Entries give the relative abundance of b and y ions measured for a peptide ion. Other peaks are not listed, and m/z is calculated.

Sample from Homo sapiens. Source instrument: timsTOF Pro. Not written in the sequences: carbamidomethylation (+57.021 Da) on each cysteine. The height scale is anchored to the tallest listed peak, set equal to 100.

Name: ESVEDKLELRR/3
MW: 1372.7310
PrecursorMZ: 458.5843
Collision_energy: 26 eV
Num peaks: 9
343.719 75 y(5)^2
407.767 100 y(6)^2
465.280 55 y(7)^2
529.801 78 y(8)^2
573.347 18 y(4)
579.336 63 y(9)^2
622.852 69 y(10)^2
686.431 7 y(5)
930.441 33 b(8)

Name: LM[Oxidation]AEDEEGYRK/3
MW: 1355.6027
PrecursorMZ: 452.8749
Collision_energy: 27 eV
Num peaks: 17
261.127 45 b(2)
303.214 39 y(2)
326.674 47 y(5)^2
391.196 25 y(6)^2
448.709 15 y(7)^2
461.206 31 b(4)
466.277 12 y(3)
513.230 24 y(8)^2
523.299 100 y(4)
548.749 5 y(9)^2
576.233 29 b(5)
622.267 26 y(10)^2
652.341 84 y(5)
781.384 31 y(6)
896.411 31 y(7)
1025.453 35 y(8)
1096.491 6 y(9)

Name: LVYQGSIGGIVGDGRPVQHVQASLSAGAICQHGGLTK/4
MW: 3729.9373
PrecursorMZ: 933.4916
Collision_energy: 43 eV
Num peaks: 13
213.160 40 b(2)
376.223 54 b(3)
475.287 100 y(5)
612.346 46 y(6)
648.335 64 b(6)
761.419 56 b(7)
900.436 72 y(8)
967.997 60 y(19)^2
988.546 10 b(10)
1087.615 48 b(11)
1141.578 34 y(11)
1212.615 38 y(12)
1322.672 22 y(26)^2

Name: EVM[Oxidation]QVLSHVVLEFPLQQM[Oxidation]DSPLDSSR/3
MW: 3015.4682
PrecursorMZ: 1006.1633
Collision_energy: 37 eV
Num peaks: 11
464.210 63 y(4)
674.347 13 y(6)
690.863 31 b(12)^2
745.351 64 y(13)^2
761.379 13 y(7)
876.406 65 y(8)
933.495 56 b(16)^2
939.949 100 y(16)^2
1023.441 15 y(9)
1138.593 61 b(10)
1172.072 48 b(20)^2

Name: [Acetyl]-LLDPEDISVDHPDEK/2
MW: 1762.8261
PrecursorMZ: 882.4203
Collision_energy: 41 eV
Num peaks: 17
269.186 96 b(2)
276.155 75 y(2)
384.213 100 b(3)
488.235 63 y(4)
610.308 25 b(5)
625.294 66 y(5)
725.335 80 b(6)
740.321 65 y(6)
838.419 43 b(7)
839.389 48 y(7)
926.421 52 y(8)
1039.505 38 y(9)
1154.532 63 y(10)
1276.606 35 b(11)
1283.575 54 y(11)
1380.628 27 y(12)
1495.655 43 y(13)